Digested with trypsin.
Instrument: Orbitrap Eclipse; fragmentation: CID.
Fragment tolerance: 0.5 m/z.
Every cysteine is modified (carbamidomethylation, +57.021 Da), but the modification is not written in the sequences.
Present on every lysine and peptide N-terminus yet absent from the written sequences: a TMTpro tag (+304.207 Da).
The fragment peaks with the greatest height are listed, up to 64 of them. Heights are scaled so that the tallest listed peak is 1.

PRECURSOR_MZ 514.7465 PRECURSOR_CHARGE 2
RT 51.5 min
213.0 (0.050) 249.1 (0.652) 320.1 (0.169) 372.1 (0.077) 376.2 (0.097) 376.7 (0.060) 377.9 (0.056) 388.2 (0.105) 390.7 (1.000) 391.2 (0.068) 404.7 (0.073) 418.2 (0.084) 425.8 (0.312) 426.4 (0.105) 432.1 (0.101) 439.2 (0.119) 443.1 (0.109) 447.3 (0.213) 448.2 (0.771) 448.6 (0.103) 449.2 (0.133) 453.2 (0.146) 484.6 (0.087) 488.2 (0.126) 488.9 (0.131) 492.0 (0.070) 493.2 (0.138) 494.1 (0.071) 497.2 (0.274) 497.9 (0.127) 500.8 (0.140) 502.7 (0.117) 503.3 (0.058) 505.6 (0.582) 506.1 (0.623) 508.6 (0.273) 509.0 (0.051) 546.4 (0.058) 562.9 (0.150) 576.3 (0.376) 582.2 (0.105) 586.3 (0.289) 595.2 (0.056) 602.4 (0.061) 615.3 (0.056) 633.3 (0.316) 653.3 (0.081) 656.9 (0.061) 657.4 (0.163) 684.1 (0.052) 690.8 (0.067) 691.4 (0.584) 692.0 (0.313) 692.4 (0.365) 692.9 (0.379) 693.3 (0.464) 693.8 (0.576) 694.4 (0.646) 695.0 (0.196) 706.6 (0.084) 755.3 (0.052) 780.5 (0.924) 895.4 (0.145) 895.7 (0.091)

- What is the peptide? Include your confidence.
  * AAEGFDD (prob. 99%)

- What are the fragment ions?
  249.1: y2
376.2: b1
447.3: b2
453.2: y4
506.1: precursor-H2O^2+
576.3: b3
582.2: y5
615.3: b4-H2O
633.3: b4
653.3: y6
780.5: b5
895.4: b6

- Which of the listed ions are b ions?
  b1, b2, b3, b4, b5 and b6.

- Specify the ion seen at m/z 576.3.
  m/z 576.3 is due to b3, that is, the first 3 residues (AAE), charge 1+.